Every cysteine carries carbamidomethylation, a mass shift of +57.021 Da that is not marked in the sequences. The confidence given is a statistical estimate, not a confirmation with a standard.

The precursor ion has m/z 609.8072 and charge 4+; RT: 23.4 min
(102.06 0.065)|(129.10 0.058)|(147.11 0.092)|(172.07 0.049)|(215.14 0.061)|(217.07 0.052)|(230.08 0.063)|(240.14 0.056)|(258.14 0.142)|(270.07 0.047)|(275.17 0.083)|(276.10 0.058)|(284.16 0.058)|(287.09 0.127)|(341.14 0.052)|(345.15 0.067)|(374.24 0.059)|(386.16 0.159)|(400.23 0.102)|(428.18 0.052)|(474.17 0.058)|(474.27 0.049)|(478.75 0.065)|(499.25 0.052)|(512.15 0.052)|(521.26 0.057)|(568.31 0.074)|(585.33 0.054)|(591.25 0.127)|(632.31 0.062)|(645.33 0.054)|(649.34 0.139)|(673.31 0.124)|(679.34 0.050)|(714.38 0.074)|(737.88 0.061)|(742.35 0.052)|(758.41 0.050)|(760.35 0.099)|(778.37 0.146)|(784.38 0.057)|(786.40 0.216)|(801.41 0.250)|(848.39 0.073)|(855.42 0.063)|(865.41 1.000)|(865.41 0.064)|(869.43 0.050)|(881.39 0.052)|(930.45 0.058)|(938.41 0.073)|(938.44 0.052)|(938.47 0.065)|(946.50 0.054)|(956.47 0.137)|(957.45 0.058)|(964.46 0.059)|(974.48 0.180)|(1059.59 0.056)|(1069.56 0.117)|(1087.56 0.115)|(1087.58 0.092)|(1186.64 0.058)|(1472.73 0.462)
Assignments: 147.11 is y1 +K | 275.17 is y2 +Q | 374.24 is y3 +V | 649.34 is y5 +QM[Oxidation] | 778.37 is y6 +E | 865.41 is y7 +S | 964.46 is y8 +V | 400.23 is b3 +RKD | 673.31 is b6 +GSE | 786.40 is b7 +L | 974.48 is b9 +ST | 1087.58 is b10 +I | 1186.64 is b11 +V | 1472.73 is b14 +GND | 129.10 is y1-H2O | 258.14 is y2-NH3 | 632.31 is y5-NH3 | 714.38 is y6-CH4SO | 848.39 is y7-NH3 | 938.44 is y17-NH3(2+) | 855.42 is b8-H2O | 956.47 is b9-H2O | 957.45 is b9-NH3 | 478.75 is b9-H2O(2+) | 1069.56 is b10-H2O | 645.33 is a6 | 172.07 is GN internal | 215.14 is TI internal | 276.10 is QM[Oxidation] internal | 386.16 is VGND internal
Proposed sequence: RKDGSELSTIVGNDVSEQM[Oxidation]VQK
Reliability: very strong, 99%
Could also be: none close
Mods: oxidation on M19 | Molecular formula: C99H170N30O39S | Calculated mass: 2435.1962 Da | Matched intensity: 63% | Backbone bonds with an ion: 13 of 21 | Observed mass: 2435.200 Da | Residues whose order the peaks leave open: R1-D3, G4-E6, S8-T9, G12-D14, Q18-M19

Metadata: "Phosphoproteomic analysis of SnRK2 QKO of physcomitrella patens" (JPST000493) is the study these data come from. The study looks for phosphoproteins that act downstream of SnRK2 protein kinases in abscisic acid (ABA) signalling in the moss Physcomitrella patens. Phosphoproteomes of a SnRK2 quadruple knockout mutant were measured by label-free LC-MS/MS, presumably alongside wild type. Sample conditions: organism: Physcomitrella patens. Peptides were generated by digestion with trypsin. Mass spectrometer used: TripleTOF 5600.